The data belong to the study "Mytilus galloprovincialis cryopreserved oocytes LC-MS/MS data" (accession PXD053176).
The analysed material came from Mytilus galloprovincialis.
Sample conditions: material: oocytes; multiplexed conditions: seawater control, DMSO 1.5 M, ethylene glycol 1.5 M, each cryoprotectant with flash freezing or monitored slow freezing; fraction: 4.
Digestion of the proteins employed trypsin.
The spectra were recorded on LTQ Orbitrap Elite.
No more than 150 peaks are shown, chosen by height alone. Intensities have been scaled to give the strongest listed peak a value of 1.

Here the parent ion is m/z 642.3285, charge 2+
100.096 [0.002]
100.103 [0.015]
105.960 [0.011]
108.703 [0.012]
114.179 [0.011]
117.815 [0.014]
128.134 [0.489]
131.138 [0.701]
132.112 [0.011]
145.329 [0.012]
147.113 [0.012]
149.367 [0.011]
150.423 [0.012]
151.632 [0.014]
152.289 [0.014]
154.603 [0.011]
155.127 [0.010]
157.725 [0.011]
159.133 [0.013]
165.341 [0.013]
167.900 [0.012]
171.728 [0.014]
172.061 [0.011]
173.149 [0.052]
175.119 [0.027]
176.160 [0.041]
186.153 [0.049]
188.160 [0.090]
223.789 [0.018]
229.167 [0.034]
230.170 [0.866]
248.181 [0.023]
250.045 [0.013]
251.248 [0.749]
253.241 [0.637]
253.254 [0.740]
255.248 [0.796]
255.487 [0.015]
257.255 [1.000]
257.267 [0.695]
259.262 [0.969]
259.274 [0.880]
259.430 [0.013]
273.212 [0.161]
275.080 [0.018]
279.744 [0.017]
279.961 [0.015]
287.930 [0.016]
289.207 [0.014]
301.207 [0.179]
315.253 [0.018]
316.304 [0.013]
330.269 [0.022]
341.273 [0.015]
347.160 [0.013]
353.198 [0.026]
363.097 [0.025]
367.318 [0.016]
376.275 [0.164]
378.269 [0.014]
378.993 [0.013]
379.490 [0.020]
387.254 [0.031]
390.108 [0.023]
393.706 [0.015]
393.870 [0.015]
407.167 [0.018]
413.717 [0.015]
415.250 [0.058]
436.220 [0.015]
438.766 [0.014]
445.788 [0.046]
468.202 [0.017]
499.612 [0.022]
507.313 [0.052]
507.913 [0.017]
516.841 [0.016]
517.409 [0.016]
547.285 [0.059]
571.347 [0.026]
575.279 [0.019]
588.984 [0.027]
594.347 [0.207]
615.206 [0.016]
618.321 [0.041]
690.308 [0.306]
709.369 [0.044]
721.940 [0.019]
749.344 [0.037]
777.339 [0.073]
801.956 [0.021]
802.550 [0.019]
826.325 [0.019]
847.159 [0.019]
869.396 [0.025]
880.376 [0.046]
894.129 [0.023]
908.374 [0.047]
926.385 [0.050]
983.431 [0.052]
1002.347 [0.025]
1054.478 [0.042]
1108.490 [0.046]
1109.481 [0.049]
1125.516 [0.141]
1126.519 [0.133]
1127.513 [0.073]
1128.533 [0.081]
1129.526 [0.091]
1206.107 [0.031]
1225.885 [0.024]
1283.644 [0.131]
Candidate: [TMT6plex]-ANC[Carbamidomethyl]DSMK[TMT6plex]
Match probability: 90%
Modifications: a TMT 6/10/11-plex tag on the N-terminus, carbamidomethylation on C3 and a TMT 6/10/11-plex tag on K7; Calculated monoisotopic mass: 1282.6415 Da; Mass error: +0.7 ppm; Share of listed intensity explained: 30%; Bonds covered: 6 of 6; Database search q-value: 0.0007; Species: Mytilus galloprovincialis; Neutral mass: 1282.642 Da
Fragment annotation: 230.17 whole tag | 131.14 tag reporter | 128.13 tag reporter | 690.31 b4+ | 594.35 y3+ | 301.21 b1+ | 376.28 y1+ | 273.21 a1+ | 1283.64 prec+ | 777.34 b5+ | 547.29 a3+ | 415.25 b2+ | 507.31 y2+ | 908.37 b6+ | 709.37 y4+ | 749.34 a5+ | 387.25 a2+ | 869.40 y5+ | 575.28 b3+